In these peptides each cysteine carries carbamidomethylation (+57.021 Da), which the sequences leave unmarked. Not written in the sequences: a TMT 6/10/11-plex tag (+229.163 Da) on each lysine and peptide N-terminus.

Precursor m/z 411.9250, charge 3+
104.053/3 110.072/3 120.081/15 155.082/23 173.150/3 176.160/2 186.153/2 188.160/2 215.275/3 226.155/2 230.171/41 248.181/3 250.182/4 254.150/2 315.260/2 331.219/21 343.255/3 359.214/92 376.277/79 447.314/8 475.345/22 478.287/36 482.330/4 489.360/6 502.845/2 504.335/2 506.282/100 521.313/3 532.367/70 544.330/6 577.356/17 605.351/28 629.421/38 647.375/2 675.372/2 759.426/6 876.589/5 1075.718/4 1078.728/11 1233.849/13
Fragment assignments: immonium F 120.081, internal PG 155.082, cleaved tag 230.171, internal VPG 254.150, a(1) 331.219, b(1) 359.214, y(1) 376.277, y(2) 475.345, a(2) 478.287, b(2) 506.282, y(3) 532.367, a(3) 577.356, b(3) 605.351, y(4) 629.421, b(5) 759.426
Sequences that fit:
1) EFVPGVK [0.99]
PTMs: only the fixed ones | Molecular formula: C53[13C]8H98N10[15N]2O14 | Monoisotopic mass: 1232.7535 Da | Precursor mass error: -0.2 ppm | Bonds covered: 6 of 6 | Observed mass: 1232.753 Da | Order taken from the database: none

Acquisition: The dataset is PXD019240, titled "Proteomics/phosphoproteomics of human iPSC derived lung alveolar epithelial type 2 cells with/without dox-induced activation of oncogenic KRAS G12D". Biological source: Homo sapiens. Sample conditions: strain: iPSC line with NKX2-1 GFP and SFTPC tdTomato reporters; material: iPSC-derived alveolar epithelial type 2 cells; genotype: doxycycline-inducible KRAS G12D in AAVS1; extract: whole proteome; tmt mix: doxycycline vs vehicle. The proteins had been digested by trypsin. These spectra were measured on Q Exactive HF-X. Peaks come from MaxQuant's processed lists, in which most multiply charged fragments are given as 1+.